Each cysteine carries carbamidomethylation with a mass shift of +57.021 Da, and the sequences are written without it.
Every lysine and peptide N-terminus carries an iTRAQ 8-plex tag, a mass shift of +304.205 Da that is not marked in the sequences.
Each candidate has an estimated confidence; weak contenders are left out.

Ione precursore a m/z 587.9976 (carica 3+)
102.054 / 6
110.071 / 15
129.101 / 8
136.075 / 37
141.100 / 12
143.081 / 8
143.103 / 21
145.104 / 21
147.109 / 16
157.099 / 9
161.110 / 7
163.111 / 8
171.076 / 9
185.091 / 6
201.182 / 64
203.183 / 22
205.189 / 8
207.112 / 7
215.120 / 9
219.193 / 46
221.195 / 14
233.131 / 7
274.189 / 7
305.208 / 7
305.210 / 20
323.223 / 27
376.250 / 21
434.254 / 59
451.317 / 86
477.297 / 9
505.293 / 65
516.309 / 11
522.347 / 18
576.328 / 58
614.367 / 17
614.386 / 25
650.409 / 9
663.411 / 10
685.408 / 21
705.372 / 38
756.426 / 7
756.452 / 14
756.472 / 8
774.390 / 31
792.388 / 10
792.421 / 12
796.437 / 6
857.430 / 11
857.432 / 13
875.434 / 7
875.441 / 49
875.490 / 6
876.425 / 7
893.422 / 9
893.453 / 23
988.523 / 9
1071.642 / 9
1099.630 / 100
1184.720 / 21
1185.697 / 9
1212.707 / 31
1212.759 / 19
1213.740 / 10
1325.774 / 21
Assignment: EAAESTLAAYK (very strong, 99%)
Mods: only the fixed ones; Backbone bonds with an ion: 10 of 10; Order taken from the database: none
Interpreted peaks:
| m/z | ion |
|---|---|
| 451.32 | y1 |
| 614.39 | y2 |
| 685.41 | y3 |
| 756.45 | y4 |
| 434.25 | b1 |
| 505.29 | b2 |
| 576.33 | b3 |
| 705.37 | b4 |
| 792.39 | b5 |
| 893.45 | b6 |
| 774.39 | b5-H2O |
| 875.44 | b6-H2O |
| 988.52 | b7-H2O |
| 477.30 | a2 |
| 143.08 | AA internal |
| 102.05 | imm E |
| 136.08 | imm Y |
| 305.21 | tag ion |

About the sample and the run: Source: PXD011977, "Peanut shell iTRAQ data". Biological source: Arachis hypogaea. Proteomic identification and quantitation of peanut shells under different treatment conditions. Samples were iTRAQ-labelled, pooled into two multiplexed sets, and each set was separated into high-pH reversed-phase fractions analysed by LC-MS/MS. Sample details: run type: fraction series; material: shell; extract: high-pH reversed-phase peptide fraction; itraq channels: mixed treatment conditions. The digest was prepared with trypsin. Tandem mass spectra were obtained on TripleTOF 5600.